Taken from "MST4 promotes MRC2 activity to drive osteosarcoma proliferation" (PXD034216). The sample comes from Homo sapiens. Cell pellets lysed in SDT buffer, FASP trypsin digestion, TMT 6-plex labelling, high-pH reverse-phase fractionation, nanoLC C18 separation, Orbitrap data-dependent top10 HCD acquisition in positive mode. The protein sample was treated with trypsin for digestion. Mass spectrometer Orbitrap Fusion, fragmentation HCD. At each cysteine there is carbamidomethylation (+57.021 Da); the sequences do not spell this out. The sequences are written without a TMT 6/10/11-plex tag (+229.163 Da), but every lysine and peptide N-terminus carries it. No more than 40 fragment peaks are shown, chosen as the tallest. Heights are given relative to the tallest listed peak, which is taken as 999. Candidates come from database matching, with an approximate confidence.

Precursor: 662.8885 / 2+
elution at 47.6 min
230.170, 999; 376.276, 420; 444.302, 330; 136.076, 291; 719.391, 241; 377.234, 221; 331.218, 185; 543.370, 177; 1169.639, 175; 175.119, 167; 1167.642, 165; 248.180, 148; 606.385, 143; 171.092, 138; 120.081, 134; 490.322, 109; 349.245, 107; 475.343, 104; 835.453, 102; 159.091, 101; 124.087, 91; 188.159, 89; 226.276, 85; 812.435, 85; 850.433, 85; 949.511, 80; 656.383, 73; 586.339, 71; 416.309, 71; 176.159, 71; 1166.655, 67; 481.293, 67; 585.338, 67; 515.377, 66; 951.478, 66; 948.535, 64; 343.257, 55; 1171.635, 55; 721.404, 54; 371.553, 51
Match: FINDMVK
P(correct): 99%
Calculated monoisotopic mass: 1323.7626 Da
Precursor mass error: -0.1 ppm
Share of listed intensity explained: 47%
Backbone bonds with an ion: 6 of 6
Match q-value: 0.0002
Taxon: Homo sapiens
Peak assignments:
  120.081 imm. F
  230.170 tag ion
  349.245 a(1)
  376.276 y(1)
  377.234 b(1)
  475.343 y(2)
  490.322 b(2)
  606.385 y(3)
  719.391 b(4)
  721.404 y(4)
  835.453 y(5)
  850.433 b(5)
  948.535 y(6)